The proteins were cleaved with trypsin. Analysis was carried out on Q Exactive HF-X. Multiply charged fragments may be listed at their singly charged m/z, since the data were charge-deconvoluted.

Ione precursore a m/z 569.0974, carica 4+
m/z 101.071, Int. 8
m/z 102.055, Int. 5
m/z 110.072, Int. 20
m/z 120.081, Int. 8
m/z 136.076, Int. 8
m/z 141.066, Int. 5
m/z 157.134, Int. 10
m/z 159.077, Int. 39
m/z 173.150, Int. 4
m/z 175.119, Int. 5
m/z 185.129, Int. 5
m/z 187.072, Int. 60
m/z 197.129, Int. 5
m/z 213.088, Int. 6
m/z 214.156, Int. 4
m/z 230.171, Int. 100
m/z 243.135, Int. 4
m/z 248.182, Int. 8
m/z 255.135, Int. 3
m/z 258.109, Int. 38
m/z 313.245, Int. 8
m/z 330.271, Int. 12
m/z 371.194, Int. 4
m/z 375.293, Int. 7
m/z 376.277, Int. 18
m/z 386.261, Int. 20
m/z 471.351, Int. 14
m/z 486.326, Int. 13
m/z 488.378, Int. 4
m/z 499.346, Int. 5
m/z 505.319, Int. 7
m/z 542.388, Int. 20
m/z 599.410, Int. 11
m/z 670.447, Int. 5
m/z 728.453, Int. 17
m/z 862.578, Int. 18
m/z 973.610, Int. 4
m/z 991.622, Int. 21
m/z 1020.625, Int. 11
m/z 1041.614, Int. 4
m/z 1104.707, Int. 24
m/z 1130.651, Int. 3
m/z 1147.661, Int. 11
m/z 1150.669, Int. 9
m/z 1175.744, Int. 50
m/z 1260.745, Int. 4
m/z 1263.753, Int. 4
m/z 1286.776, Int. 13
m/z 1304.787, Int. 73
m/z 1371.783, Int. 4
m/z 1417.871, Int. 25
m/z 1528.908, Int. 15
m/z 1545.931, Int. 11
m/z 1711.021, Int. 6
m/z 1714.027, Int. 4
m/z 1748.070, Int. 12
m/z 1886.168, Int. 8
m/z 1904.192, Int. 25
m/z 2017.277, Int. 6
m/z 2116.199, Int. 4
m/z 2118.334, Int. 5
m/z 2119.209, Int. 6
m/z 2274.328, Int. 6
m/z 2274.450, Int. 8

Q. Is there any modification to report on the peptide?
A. Yes. Modification entry: a TMT 6/10/11-plex tag on K5, a TMT 6/10/11-plex tag on K12 and a TMT 6/10/11-plex tag on K14.

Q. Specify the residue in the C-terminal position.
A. K (lysine).

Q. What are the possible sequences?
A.
1) DAALK(tmt)QLEALEK(tmt)EK(tmt) (0.99)

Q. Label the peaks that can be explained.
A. 376.277 = y1+, 505.319 = y2+, 862.578 = y3+, 991.622 = y4+, 1104.707 = y5+, 1175.744 = y6+, 1304.787 = y7+, 1417.871 = y8+, 1545.931 = y9+, 187.072 = b2+, 258.109 = b3+, 371.194 = b4+, 728.453 = b5+, 973.610 = y4-H2O+, 1286.776 = y7-H2O+, 1528.908 = y9-NH3+, 1886.168 = y10-NH3+, 159.077 = a2+, 157.134 = int. AL-CO, 185.129 = int. AL, 243.135 = int. LE, 471.351 = int. LK(tmt), 486.326 = int. K(tmt)Q, 542.388 = int. ALK(tmt), 599.410 = int. LK(tmt)Q, 670.447 = int. ALK(tmt)Q, 101.071 = imm Q, 102.055 = imm E, 230.171 = cleaved tag

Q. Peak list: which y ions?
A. y1, y2, y3, y4, y5, y6, y7, y8 and y9.

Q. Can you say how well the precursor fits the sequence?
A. Theory gives m/z 569.0975; the error is then -0.3 ppm.

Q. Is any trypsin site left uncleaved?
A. 2, located after K5 and K12.

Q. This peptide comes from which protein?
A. Nuclear mitotic apparatus protein 1 (NUMA1, Q14980), residues 600 to 613.